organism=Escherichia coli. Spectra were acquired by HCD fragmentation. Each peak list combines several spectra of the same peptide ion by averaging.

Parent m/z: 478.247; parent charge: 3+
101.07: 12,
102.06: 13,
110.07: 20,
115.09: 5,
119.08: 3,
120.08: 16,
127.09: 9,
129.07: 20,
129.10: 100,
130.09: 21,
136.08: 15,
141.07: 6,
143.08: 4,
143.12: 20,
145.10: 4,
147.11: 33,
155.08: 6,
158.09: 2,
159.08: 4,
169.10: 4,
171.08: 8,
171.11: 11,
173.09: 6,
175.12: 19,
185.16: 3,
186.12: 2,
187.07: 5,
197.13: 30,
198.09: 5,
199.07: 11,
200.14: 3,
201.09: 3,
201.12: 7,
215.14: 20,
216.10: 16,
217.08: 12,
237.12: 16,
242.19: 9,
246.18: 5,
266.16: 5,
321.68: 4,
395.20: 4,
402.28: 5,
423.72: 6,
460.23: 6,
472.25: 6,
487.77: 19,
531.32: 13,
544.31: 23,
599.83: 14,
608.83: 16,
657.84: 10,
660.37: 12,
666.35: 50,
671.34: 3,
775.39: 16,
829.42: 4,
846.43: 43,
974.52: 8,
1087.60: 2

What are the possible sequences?
TN[Deamidated]ELKADEERVK (0.99)

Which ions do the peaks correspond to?
102.06	imm. E
129.10	y1-18
130.09	y1-17
147.11	y1
159.08	internal AD-28
187.07	internal AD
199.07	b2-18
200.14	internal KA
217.08	b2
242.19	internal LK
246.18	y2
266.16	y4(2+)
321.68	y5-18(2+)
402.28	y3
423.72	y7(2+)
472.25	precursor-18(3+)
487.77	y8(2+)
531.32	y4
544.31	y9(2+)
599.83	y10-18(2+)
608.83	y10(2+)
657.84	y11-17(2+)
660.37	y5
666.35	y11(2+)
775.39	y6
846.43	y7
974.52	y8
1087.60	y9